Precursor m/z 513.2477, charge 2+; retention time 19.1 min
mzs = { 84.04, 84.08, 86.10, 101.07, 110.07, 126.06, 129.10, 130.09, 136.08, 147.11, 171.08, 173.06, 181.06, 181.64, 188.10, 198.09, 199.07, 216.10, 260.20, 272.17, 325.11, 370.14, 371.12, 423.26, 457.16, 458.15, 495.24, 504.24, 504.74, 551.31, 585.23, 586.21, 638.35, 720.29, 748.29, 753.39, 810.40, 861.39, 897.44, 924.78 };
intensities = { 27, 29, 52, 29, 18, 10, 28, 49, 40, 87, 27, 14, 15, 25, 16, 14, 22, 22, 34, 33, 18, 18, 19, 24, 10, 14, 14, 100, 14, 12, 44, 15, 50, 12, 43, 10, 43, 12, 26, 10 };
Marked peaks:
- 504.24: prec-H2O^2
- 147.11: y1
- 86.10: L/I immonium
- 638.35: y5
- 130.09: y1-NH3
- 585.23: b6-H2O
- 748.29: b7-H2O
- 810.40: y7
- 136.08: Y immonium
- 260.20: y2
- 101.07: a1
- 84.08: K-NH3 immonium
- 129.10: y1-H2O
- 84.04: Q-NH3 immonium
- 897.44: y8
- 423.26: y3
- 216.10: b2
- 199.07: b2-NH3
- 371.12: b4-NH3
- 370.14: b4-H2O
- 188.10: a2
- 586.21: b6-NH3
- 504.74: prec-NH3^2
- 458.15: b5-NH3
- 198.09: b2-H2O
- 173.06: internal GD
- 551.31: y4
- 457.16: b5-H2O
- 753.39: y6
Potential peptides:
1) QSGDSQYIK | 99%
Formula: C43H68N12O17 | Precursor error: -1.6 ppm | Intensity explained: 82% | Precursor neutral mass: 1024.481 Da | Order not fixed by the main ion series: none

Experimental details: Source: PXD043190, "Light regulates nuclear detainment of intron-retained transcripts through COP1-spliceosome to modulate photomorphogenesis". Organism: Arabidopsis thaliana. Conditions of this sample: genotype: DCS3 overexpression (HA tag); treatment: immunoprecipitation bait DCS3 (HA tag). The digestion used trypsin. Instrument and fragmentation method: Orbitrap Fusion, HCD.